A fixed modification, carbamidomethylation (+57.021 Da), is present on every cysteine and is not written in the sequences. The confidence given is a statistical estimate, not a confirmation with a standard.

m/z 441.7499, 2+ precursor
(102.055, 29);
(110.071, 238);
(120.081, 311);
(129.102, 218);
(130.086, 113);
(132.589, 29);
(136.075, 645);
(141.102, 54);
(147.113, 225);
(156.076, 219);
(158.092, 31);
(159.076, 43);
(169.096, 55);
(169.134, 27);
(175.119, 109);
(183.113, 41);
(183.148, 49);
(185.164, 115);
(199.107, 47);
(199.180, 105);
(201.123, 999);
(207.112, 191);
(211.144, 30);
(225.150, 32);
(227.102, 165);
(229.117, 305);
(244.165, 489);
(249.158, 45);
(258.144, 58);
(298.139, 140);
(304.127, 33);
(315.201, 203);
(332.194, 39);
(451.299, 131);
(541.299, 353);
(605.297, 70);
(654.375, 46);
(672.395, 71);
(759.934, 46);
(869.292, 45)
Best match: DLLPEAPK (confidence 0.99)
Elemental formula: C40H67N9O13
Error: -0.7 ppm
Backbone bonds with an ion: 5 of 7
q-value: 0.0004
Source protein: Maltodextrin-binding protein (HMPREF9195_02129, A0AA87NKD9)
Position in protein: 155-162
Order taken from the database: D1-L2, P4-E5
Assigned peaks: 102.06 is imm E, 129.10 is y1-18, 130.09 is y1-17, 141.10 is internal AP-28, 147.11 is y1, 169.10 is internal AP, 183.15 is internal LP-28, 199.11 is internal PE-28, 201.12 is a2, 211.14 is internal LP, 227.10 is internal PE, 229.12 is b2, 244.17 is y2, 298.14 is internal PEA, 315.20 is y3, 541.30 is y5, 654.38 is y6

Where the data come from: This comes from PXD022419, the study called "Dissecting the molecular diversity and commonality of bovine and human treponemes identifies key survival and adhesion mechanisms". Recorded for this sample: material: cell pellet. Peptides were produced with trypsin as the protease. The peptides were measured on Q Exactive.